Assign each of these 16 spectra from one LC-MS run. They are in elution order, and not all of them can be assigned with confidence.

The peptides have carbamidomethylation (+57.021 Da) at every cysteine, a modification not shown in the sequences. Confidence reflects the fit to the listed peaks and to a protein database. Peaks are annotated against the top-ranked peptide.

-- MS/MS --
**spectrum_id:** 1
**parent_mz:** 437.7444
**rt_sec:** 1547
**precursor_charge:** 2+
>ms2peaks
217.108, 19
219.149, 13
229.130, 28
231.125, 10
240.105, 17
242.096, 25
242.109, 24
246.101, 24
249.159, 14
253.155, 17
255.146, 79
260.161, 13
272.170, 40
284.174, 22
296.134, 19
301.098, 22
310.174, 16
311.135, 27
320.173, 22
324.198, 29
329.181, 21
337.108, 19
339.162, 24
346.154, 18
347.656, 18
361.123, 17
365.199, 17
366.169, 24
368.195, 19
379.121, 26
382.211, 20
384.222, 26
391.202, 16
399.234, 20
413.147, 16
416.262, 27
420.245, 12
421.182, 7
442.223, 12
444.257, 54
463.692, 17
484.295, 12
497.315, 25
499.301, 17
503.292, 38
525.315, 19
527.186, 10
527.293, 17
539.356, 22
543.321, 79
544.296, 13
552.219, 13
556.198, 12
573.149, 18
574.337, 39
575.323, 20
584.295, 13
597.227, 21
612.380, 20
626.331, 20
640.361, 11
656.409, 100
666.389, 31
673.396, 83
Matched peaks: {"y2": 272.170, "y4": 444.257, "y5": 543.321, "y6": 656.409, "y2-NH3": 255.146, "y5-H2O": 525.315}
ID: AM(ox)IVTAPR
Estimated confidence: 0.75
Neutral mass: 873.474 Da

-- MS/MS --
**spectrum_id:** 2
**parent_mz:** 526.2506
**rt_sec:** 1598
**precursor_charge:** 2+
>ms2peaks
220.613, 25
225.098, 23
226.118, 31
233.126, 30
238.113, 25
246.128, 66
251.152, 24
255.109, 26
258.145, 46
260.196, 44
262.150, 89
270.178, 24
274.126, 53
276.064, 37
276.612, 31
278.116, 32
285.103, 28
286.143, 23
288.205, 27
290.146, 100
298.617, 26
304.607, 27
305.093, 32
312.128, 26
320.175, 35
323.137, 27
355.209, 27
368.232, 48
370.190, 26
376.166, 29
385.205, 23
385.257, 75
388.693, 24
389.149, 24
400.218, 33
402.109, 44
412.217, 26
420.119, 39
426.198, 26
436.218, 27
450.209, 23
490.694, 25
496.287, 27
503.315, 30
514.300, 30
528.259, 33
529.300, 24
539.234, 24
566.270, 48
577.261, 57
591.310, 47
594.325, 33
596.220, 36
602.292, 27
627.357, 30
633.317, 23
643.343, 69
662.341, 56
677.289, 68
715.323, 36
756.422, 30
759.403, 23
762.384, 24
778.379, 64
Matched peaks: {"y2": 260.196, "y5": 503.315, "y7": 778.379, "b2": 274.126, "b3": 389.149, "a2": 246.128}
ID: CLDCGSVIK
Estimated confidence: 0.40
Neutral mass: 1050.487 Da

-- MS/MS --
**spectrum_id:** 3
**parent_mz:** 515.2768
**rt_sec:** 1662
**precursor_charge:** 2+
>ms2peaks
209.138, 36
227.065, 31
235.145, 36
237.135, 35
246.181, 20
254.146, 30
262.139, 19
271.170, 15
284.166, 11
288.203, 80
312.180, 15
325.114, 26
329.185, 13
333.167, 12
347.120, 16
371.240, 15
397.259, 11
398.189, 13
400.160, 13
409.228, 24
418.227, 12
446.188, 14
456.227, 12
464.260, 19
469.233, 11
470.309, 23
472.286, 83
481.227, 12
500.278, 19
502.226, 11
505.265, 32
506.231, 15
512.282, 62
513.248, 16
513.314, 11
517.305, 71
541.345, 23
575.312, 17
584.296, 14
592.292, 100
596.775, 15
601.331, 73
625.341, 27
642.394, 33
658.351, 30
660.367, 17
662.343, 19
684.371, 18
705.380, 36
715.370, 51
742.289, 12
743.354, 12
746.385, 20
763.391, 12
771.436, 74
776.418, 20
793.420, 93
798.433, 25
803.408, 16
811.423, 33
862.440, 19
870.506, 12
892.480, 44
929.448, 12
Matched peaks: {"y2": 288.203, "y6": 793.420, "y7": 892.480, "b2": 237.135, "b4": 464.260, "y5-NH3": 662.343, "b3-H2O": 333.167, "a2": 209.138}
ID: HVNIYDLR
Estimated confidence: 0.60
Neutral mass: 1028.539 Da

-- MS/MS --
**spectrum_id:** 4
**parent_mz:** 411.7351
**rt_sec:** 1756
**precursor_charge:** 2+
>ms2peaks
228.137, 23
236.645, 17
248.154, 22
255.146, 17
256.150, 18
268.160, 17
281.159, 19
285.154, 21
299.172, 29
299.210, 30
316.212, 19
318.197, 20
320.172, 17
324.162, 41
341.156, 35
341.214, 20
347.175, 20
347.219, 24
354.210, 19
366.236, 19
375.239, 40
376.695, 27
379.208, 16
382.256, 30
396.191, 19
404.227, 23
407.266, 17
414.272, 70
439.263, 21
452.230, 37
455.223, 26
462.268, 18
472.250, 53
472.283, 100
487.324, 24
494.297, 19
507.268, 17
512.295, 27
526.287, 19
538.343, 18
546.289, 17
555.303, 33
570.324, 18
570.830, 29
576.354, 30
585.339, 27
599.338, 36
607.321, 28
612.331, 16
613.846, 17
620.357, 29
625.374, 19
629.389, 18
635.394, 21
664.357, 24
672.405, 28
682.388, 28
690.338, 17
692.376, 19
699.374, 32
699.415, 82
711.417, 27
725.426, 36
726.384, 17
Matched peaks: none made
ID: unknown
Neutral mass: 821.456 Da

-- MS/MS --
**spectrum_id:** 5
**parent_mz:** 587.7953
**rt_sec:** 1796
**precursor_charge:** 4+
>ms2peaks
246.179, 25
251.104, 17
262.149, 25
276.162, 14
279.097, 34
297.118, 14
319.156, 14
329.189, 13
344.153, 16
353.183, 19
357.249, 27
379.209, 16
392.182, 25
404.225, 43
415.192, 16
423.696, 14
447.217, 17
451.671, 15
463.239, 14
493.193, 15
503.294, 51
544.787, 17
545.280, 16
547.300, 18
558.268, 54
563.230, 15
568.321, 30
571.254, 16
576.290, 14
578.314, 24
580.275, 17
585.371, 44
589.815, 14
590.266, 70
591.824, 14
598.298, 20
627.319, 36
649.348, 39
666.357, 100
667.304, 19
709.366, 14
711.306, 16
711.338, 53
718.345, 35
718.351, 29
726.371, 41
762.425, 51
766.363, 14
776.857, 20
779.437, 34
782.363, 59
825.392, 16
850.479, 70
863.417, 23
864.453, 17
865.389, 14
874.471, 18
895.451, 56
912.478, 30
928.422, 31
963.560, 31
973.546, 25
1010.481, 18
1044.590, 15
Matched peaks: {"y2": 276.162, "y3": 404.225, "y4": 503.294, "y5": 666.357, "y6": 779.437, "y7": 850.479, "y8": 963.560, "y6-NH3": 762.425, "b3-H2O": 353.183, "b14-NH3^2+": 776.857}
ID: ELQSECGHHGHILALYVQTR
Estimated confidence: 0.90
Neutral mass: 2347.152 Da

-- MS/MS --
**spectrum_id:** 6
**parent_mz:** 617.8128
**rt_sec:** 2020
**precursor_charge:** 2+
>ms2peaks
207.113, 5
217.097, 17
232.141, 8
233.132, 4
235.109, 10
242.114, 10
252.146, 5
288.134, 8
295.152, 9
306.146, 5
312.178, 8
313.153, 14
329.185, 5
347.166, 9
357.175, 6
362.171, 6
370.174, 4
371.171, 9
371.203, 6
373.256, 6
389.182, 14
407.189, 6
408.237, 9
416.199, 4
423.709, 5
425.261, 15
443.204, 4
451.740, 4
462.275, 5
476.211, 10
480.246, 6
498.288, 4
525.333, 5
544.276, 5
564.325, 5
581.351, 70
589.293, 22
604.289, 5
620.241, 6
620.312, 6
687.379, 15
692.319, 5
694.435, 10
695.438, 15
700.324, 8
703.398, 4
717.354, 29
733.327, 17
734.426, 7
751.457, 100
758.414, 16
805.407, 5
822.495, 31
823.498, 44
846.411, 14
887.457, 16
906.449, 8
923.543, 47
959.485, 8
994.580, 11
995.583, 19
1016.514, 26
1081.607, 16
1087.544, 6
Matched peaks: none made
ID: unknown
Neutral mass: 1233.611 Da

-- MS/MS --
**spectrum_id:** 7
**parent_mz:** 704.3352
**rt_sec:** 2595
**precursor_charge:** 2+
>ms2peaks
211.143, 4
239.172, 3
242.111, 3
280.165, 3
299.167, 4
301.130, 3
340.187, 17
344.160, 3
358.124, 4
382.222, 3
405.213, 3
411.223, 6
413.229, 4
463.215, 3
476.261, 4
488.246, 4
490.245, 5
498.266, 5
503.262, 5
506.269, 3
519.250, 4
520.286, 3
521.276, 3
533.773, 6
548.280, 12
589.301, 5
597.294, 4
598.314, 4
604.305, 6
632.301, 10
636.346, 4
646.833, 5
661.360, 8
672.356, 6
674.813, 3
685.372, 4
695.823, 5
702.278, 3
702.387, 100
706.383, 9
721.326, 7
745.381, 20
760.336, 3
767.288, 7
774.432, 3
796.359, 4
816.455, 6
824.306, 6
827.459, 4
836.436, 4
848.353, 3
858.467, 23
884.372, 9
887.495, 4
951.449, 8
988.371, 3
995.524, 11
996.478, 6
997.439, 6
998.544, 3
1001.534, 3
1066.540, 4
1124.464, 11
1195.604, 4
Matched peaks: none made
ID: unassigned
Neutral mass: 1406.656 Da

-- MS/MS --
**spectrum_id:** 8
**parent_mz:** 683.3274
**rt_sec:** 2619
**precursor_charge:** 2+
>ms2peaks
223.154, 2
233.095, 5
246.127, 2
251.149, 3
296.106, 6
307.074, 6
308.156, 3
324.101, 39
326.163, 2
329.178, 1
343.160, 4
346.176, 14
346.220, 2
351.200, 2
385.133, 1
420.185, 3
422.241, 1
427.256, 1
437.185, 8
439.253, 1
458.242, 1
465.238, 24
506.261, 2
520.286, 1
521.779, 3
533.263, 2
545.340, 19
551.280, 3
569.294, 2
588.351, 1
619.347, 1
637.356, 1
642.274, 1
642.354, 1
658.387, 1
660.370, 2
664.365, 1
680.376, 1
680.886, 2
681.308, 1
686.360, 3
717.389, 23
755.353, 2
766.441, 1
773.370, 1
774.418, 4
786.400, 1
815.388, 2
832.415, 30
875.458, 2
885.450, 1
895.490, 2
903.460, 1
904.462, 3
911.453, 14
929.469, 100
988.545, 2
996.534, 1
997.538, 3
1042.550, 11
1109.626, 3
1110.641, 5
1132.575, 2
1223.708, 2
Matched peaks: none made
ID: no peptide assigned
Neutral mass: 1364.640 Da

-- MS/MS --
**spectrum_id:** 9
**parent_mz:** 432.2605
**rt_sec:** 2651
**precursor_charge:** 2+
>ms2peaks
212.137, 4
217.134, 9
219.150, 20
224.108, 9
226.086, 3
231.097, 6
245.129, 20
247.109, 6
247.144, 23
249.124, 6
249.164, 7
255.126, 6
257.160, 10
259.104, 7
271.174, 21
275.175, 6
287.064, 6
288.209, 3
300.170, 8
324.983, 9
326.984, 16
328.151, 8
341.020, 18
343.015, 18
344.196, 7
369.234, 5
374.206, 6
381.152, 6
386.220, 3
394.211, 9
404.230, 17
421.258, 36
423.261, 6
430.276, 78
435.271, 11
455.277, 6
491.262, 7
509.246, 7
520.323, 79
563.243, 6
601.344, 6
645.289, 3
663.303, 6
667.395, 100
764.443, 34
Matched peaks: {"y3": 421.258, "y4": 520.323, "y5": 667.395, "y6": 764.443, "b3": 344.196, "y2-NH3": 257.160, "y3-NH3": 404.230, "y6-NH3^2+": 374.206, "p-H2O^2+": 423.261, "internal PF-CO": 217.134, "internal FV-CO": 219.150, "internal PF": 245.129, "internal FV": 247.144, "internal FVF": 394.211, "internal PFVF": 491.262}
ID: VPFVFVR
Estimated confidence: 0.70
Neutral mass: 862.506 Da

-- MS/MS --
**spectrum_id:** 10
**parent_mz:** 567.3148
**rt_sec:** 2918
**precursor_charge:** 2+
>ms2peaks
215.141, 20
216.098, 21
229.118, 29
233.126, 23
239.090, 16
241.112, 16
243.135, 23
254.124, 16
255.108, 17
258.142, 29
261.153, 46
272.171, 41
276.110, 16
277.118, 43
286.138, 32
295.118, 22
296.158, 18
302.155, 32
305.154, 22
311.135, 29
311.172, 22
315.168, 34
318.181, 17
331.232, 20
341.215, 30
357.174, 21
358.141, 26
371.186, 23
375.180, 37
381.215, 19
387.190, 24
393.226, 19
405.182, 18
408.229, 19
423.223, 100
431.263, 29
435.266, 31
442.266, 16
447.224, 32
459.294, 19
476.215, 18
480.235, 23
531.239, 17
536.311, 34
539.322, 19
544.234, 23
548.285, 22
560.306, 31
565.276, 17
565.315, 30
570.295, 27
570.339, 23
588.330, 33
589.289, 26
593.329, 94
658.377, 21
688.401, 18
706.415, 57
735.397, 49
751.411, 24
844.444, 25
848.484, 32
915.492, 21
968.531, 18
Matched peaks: {"y3": 331.232, "y4": 459.294, "y5": 588.330, "y6": 735.397, "y7": 848.484, "b3": 286.138, "y4-NH3": 442.266, "b4-H2O": 381.215, "a3": 258.142}
ID: GVELFEQALK
Estimated confidence: 0.85
Neutral mass: 1132.615 Da

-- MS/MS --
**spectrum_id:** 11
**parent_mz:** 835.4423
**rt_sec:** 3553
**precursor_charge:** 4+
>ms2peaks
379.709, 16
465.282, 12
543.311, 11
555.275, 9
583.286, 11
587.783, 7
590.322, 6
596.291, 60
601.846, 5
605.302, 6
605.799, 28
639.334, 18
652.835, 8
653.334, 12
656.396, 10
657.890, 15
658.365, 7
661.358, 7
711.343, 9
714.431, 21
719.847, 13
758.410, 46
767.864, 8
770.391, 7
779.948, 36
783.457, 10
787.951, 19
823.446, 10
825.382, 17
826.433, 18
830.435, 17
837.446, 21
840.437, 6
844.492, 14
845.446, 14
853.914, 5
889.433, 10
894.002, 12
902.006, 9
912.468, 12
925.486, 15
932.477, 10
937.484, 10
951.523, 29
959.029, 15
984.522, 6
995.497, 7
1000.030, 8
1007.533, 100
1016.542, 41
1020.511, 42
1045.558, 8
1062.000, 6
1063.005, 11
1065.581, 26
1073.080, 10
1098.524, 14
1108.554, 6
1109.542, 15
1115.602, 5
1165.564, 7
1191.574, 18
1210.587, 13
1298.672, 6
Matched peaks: none made
ID: no confident match
Neutral mass: 3337.740 Da

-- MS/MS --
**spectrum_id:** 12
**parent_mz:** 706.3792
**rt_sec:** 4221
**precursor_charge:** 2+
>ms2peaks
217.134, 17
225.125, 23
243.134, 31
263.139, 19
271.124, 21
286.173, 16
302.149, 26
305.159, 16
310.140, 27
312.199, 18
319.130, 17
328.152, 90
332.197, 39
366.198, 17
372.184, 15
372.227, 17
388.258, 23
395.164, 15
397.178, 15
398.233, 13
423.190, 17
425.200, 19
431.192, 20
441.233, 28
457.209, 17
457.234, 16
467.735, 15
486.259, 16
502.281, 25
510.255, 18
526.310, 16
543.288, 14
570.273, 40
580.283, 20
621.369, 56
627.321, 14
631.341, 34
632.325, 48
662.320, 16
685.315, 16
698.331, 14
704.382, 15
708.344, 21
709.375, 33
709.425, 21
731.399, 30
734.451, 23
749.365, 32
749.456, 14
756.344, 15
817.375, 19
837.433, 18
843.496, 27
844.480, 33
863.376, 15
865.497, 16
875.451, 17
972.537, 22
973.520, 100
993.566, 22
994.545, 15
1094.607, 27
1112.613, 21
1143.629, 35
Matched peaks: none made
ID: unassigned
Neutral mass: 1410.744 Da

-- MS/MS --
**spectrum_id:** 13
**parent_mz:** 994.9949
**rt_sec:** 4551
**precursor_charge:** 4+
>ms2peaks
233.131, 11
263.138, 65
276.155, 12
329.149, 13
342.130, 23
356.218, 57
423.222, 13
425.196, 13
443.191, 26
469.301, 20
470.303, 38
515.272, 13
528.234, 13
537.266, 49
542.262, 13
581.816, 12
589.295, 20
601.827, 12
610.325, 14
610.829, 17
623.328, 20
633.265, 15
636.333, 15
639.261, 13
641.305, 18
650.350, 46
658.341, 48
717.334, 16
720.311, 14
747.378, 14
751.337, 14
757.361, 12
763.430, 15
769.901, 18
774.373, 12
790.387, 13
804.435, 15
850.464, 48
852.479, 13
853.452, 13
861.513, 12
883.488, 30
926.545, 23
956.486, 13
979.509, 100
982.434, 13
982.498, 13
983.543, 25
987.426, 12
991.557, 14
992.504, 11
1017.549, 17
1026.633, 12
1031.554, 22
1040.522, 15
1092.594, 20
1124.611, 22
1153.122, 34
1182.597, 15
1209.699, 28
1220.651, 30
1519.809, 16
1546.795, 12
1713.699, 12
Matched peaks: none made
ID: no peptide assigned
Neutral mass: 3975.950 Da

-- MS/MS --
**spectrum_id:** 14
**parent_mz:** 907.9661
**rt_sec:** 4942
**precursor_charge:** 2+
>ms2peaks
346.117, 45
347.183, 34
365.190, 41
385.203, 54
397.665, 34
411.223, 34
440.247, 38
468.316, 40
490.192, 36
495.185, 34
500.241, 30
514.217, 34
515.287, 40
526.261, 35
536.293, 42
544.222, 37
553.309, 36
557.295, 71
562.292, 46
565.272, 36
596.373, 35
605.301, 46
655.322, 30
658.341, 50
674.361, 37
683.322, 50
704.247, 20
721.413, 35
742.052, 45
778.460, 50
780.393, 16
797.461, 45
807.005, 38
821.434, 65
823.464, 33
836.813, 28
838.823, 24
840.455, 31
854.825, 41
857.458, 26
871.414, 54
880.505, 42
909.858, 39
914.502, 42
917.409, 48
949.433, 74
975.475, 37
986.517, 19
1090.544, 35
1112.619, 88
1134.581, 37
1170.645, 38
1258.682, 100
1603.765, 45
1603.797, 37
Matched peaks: none made
ID: unknown
Neutral mass: 1813.918 Da

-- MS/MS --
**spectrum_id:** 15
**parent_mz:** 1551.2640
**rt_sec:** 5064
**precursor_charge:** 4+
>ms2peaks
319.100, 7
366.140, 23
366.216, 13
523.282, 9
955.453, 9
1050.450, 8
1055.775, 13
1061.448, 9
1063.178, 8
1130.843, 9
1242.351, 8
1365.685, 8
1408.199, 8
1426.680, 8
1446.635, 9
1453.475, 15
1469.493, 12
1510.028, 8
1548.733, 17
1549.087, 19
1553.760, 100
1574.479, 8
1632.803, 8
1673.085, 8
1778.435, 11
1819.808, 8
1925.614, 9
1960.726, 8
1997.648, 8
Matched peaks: none made
ID: not identified
Neutral mass: 6201.027 Da

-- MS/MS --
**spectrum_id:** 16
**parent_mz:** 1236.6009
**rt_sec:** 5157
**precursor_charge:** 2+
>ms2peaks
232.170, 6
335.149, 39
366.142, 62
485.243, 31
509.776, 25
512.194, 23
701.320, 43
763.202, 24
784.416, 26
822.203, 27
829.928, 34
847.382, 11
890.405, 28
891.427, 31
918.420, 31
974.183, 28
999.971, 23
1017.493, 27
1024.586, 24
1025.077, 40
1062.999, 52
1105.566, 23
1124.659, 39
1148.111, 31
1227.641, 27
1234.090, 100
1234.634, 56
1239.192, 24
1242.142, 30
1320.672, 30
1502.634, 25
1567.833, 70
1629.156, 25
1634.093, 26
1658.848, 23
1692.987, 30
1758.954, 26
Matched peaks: none made
ID: no reliable match
Neutral mass: 2471.187 Da

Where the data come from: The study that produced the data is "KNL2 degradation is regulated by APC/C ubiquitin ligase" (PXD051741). Organism(s): Arabidopsis thaliana. Conditions of this sample: extract: IgG bead affinity purification, in-gel tryptic digest. Digestion: trypsin. Instrument | maXis.